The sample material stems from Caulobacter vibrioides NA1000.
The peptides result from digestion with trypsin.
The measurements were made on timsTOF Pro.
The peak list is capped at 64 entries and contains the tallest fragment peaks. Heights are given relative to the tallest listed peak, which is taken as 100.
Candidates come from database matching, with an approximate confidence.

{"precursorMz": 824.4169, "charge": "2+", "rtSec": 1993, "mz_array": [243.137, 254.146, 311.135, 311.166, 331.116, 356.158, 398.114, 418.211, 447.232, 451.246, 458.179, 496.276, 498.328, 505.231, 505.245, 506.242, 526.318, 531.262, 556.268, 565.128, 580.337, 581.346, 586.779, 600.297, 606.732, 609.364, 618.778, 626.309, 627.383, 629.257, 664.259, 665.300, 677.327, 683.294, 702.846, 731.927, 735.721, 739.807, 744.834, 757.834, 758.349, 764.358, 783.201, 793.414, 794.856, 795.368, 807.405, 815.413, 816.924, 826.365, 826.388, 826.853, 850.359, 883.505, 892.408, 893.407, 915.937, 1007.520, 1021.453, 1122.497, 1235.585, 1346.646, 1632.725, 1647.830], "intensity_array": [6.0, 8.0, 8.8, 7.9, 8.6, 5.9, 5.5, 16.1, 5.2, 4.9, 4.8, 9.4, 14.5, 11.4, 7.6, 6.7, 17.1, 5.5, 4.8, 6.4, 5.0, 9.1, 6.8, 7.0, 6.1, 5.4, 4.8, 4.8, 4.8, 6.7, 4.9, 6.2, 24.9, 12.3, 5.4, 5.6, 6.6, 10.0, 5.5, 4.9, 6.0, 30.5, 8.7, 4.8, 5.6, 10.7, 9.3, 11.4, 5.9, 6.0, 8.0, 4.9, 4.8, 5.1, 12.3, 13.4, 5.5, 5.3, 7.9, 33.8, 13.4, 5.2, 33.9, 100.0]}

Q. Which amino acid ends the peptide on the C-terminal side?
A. Arginine, R.

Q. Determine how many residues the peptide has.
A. Residue count: 16.

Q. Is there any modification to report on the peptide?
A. No, there is none to report.

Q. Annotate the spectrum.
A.
mz,ion
418.211,y4
505.231,y5
677.327,y7
764.358,y8
892.408,y9
1021.453,y10
1122.497,y11
1235.585,y12
526.318,b5
627.383,b6
609.364,b6-H2O
498.328,a5
815.413,p-H2O++
893.407,y9 13C

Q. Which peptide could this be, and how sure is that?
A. LGLELTEQSTASEGGR [very strong]

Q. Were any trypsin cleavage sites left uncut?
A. Missed sites: 0.

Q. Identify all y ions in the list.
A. y4, y5, y7, y8, y9, y10, y11 and y12.